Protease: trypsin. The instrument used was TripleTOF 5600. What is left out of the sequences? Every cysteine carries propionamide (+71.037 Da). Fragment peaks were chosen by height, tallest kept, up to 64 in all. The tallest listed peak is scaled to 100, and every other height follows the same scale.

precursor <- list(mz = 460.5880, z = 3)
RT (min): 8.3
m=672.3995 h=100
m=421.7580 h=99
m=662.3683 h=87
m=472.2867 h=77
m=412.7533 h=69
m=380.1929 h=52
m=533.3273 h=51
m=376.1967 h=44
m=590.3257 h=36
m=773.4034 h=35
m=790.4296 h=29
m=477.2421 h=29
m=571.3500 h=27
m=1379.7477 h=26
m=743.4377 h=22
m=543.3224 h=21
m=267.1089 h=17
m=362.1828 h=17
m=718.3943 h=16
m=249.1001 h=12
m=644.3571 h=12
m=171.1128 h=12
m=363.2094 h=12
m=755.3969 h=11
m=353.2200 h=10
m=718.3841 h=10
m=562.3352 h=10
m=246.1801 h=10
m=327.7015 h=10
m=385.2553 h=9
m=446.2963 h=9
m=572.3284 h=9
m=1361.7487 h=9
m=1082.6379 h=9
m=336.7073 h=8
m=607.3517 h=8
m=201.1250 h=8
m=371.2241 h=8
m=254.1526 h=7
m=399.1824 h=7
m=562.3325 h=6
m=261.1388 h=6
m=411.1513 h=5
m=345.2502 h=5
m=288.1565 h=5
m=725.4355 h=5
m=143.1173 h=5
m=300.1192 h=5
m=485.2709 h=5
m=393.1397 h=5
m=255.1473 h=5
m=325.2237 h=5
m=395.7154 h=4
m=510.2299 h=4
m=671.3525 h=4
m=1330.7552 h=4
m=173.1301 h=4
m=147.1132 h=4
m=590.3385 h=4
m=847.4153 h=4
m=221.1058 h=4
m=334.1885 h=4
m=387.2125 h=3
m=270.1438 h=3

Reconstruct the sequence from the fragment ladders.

Neutral precursor mass: 1378.742 Da, from m/z 460.5880 at charge 3+.

Series: y; read from: C-terminus; start: water plus a proton (19.018):
y1 147.1132: +128.0954 = K
y2 246.1801: +99.0669 = V
y3 345.2502: +99.0701 = V
y4 446.2963: +101.0461 = T
y5 533.3273: +87.0310 = S
y6 662.3683: +129.0410 = E
y7 790.4296: +128.0613 = Q
From the final y ion to the whole peptide (MH+): 589.32 = a gap of unknown composition

The b-ion series, read from the N-terminus, with a start of 1.007 (one proton):
b2 267.1089: +266.1016 = possibly E + H (order not shown)
b3 380.1929: +113.0840 = L/I
b4 477.2421: +97.0492 = P
b5 590.3257: +113.0836 = L/I
b6 718.3841: +128.0584 = Q
b7 847.4153: +129.0312 = E

Sequence with mass gaps: [266.1016 Da]LPLQESTVVK. Each L may be isoleucine.

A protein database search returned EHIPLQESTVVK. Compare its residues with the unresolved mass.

266.1016 Da is EH, whose residues add up to 266.102.
Calculated mass 1378.746 Da; observed 1378.742 Da.

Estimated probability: 99%
Assignments:
147.1132,y1
173.1301,y3++
246.1801,y2
249.1001,b2-H2O
267.1089,b2
270.1438,int STV-H2O
288.1565,int STV
345.2502,y3
362.1828,b3-H2O
380.1929,b3
387.2125,y7-NH3++
395.7154,y7++
446.2963,y4
477.2421,b4
533.3273,y5
562.3325,a5
572.3284,b5-H2O
590.3257,b5
644.3571,y6-H2O
662.3683,y6
718.3841,b6
773.4034,y7-NH3
790.4296,y7
847.4153,b7
1379.7477,parent